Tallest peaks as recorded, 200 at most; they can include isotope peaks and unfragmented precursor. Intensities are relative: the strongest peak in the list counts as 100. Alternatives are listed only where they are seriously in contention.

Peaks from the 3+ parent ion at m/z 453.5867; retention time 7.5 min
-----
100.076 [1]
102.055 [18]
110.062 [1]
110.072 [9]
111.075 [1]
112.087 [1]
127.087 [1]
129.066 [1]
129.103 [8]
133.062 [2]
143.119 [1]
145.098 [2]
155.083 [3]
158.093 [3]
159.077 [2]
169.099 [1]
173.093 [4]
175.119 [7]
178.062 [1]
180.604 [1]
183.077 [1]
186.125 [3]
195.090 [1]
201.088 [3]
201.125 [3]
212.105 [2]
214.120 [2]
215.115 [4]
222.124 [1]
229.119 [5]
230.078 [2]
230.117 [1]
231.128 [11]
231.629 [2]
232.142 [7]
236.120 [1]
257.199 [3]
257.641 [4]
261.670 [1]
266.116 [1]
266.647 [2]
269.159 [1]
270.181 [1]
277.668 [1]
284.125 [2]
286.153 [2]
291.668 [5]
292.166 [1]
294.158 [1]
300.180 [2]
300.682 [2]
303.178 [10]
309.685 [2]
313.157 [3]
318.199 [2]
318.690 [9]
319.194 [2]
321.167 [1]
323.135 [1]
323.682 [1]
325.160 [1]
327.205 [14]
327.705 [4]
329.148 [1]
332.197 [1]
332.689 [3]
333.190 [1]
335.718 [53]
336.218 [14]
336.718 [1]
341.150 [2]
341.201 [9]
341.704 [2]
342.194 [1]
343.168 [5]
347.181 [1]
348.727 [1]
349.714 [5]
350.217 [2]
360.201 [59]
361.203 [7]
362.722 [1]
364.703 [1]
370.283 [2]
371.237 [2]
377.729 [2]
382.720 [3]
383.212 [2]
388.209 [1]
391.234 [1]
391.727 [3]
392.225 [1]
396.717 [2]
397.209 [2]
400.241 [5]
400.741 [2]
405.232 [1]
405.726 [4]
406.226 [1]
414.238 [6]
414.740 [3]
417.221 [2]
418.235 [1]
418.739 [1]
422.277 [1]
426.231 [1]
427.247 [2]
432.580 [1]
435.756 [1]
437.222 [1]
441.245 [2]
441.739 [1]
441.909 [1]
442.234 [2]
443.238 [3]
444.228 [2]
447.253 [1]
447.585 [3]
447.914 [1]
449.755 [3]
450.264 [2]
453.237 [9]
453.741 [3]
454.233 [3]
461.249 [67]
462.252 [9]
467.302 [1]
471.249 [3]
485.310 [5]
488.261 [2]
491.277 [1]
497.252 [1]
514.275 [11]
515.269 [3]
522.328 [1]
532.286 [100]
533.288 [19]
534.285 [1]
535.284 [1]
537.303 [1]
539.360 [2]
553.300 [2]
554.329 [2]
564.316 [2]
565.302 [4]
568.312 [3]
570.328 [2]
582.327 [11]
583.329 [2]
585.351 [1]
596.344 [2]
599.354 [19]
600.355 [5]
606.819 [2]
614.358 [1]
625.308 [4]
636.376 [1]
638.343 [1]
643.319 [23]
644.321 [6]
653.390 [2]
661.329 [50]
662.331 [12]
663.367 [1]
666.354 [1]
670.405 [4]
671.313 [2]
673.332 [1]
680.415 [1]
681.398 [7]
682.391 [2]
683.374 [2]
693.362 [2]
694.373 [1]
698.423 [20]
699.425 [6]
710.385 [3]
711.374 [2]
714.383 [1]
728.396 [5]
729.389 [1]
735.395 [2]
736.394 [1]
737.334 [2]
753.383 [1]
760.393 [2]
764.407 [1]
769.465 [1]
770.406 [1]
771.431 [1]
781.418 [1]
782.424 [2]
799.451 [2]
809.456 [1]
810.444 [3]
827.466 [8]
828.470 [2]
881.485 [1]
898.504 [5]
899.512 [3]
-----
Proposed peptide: KKLDNVEATGAGR
Conf.: very high
PTMs: none
Molecular formula: C56H99N19O20
Precursor error: +5.1 ppm
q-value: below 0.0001
From protein: Iron-sulfur cluster-binding protein (DVU_3033, Q726S3)
Residues: 668-680
Neutral mass: 1357.738 Da
Order not shown by the fragments: none
Peak labels: E immonium = 102.06, R-NH3 immonium = 112.09, int GA = 129.07, b2 2+ = 129.10, int AT-CO = 145.10, int AT-H2O = 155.08, y1-NH3 = 158.09, int TG = 159.08, int AT = 173.09, y1 = 175.12, y4 2+ = 180.60, int EA-H2O = 183.08, int NV-CO = 186.13, int EA = 201.09, int LD-CO = 201.13, int ATG-H2O = 212.11, int NV = 214.12, y2-NH3 = 215.12, y5-H2O 2+ = 222.12, int LD = 229.12, int DN = 230.08, int ATG = 230.12, y5 2+ = 231.13, y5 2+ M+1 = 231.63, y2 = 232.14, b2 = 257.20, y6-H2O 2+ = 257.64, y6 2+ = 266.65, y3-NH3 = 286.15, b5-NH3 2+ = 291.67, b5 2+ = 300.18, y3 = 303.18, int DNV = 329.15, b6-NH3 2+ = 341.20, b6-NH3 2+ M+1 = 341.70, b6 2+ = 349.71, b6 2+ M+1 = 350.22, y4 = 360.20, y4 M+1 = 361.20, b3 = 370.28, b7-H2O 2+ = 405.23, b7-NH3 2+ = 405.73, b7-NH3 2+ M+1 = 406.23, b7 2+ = 414.24, b7 2+ M+1 = 414.74, b8-NH3 2+ = 441.25, int LDNV = 442.23, y5-H2O = 443.24, precursor-H2O 3+ = 447.59, b8 2+ = 449.76, y5 = 461.25, y5 M+1 = 462.25, b4-H2O = 467.30, b4 = 485.31, b9-H2O 2+ = 491.28, y6-H2O = 514.28, y6 = 532.29, y6 M+1 = 533.29, b5-NH3 = 582.33, b5-NH3 M+1 = 583.33, b5 = 599.35, b5 M+1 = 600.36, y12-H2O 2+ = 606.82, y7-H2O = 643.32, y7-H2O M+1 = 644.32, y7 = 661.33, y7 M+1 = 662.33, b6-H2O = 680.42, b6-NH3 = 681.40, b6 = 698.42, b6 M+1 = 699.43, y8 = 760.39, b7-H2O = 809.46, b7-NH3 = 810.44, b7 = 827.47, b7 M+1 = 828.47, b8-NH3 = 881.49, b8 = 898.50, b8 M+1 = 899.51

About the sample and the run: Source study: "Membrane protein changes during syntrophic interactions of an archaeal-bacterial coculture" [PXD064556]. Species listed for the study: Nitratidesulfovibrio vulgaris str. Hildenborough and Methanococcus maripaludis S2. Sample conditions: material: whole cells; medium: CCMA medium, anaerobic, 37 °C; time: stationary phase. Proteolysis was carried out with trypsin. Data were collected with HCD fragmentation on Orbitrap Exploris 480.